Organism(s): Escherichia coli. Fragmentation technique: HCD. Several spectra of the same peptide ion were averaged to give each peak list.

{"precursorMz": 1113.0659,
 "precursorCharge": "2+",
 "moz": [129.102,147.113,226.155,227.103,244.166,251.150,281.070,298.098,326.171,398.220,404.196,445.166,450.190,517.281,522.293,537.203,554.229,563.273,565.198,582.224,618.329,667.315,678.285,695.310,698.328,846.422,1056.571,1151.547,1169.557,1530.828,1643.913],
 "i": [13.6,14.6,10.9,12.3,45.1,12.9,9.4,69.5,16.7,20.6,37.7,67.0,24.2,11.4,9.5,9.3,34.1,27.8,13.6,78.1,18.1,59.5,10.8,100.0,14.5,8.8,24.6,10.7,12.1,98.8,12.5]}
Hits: {"C[+57.0215]HFHLPIYTPEVLTLC[+57.0215]PK": 0.99}
PTMs: carbamidomethylation on C1 and carbamidomethylation on C16; Chemical formula: C103H157N25O26S2; Explained intensity: 88%; Backbone bonds with an ion: 11 of 17; Source protein: Uncharacterized protein YbeL (ybeL, P0AAT9)
Peak annotations:
- y1-H2O, 129.102
- y1, 147.113
- y2-H2O, 226.155
- int PE, 227.103
- y2, 244.166
- int HL, 251.150
- b2, 298.098
- int PEV, 326.171
- int FHL, 398.220
- y3, 404.196
- b3, 445.166
- y4, 517.281
- a4, 554.229
- b4, 582.224
- y5, 618.329
- a5, 667.315
- b5, 695.310
- b11^2, 698.328
- y9, 1056.571
- b9-H2O, 1151.547
- b9, 1169.557
- y13, 1530.828
- y14, 1643.913